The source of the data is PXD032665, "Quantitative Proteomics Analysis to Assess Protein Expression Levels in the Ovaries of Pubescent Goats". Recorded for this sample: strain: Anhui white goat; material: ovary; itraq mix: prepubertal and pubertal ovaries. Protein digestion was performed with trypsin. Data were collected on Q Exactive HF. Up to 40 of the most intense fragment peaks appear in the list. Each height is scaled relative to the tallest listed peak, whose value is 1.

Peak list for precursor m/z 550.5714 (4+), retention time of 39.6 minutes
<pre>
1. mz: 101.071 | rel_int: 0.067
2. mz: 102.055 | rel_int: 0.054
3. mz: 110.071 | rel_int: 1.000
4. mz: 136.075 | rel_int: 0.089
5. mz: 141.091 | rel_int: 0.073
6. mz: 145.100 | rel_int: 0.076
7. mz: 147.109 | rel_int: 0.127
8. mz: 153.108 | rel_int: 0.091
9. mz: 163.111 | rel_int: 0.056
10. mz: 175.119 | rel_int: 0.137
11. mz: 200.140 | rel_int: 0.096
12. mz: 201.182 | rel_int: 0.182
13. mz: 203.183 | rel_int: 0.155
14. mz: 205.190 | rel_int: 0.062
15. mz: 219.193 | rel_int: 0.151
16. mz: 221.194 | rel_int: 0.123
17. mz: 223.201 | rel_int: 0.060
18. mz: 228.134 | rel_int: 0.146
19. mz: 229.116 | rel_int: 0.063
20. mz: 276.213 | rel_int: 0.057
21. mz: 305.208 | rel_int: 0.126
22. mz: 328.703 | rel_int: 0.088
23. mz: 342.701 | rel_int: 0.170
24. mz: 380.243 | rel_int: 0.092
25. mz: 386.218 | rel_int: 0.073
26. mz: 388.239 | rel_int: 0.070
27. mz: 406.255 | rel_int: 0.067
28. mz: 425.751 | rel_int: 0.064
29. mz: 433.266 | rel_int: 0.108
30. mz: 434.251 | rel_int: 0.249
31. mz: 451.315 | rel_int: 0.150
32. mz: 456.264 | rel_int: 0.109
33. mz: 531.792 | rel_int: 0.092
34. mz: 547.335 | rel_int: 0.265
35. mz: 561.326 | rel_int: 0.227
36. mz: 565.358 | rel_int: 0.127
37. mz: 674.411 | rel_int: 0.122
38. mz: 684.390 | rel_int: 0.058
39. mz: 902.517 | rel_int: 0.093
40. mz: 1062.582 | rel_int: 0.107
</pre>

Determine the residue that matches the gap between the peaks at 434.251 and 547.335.
The residue mass of leucine or isoleucine (L/I) is 113.084, which matches the gap of 113.084.

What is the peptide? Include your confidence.
[iTRAQ8plex]-ELHINLIPN[Deamidated]K[iTRAQ8plex]QDR, very likely

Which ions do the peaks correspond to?
m/z 101.071: Imm-Q
m/z 102.055: Imm-E
m/z 110.071: Imm-H
m/z 175.119: y1
m/z 200.140: IN-CO internal
m/z 228.134: IN internal
m/z 305.208: intact tag
m/z 342.701: b3 2+
m/z 406.255: a1
m/z 425.751: y4 2+
m/z 434.251: b1
m/z 456.264: b5 2+
m/z 531.792: y6 2+
m/z 547.335: b2
m/z 684.390: b3
m/z 1062.582: y6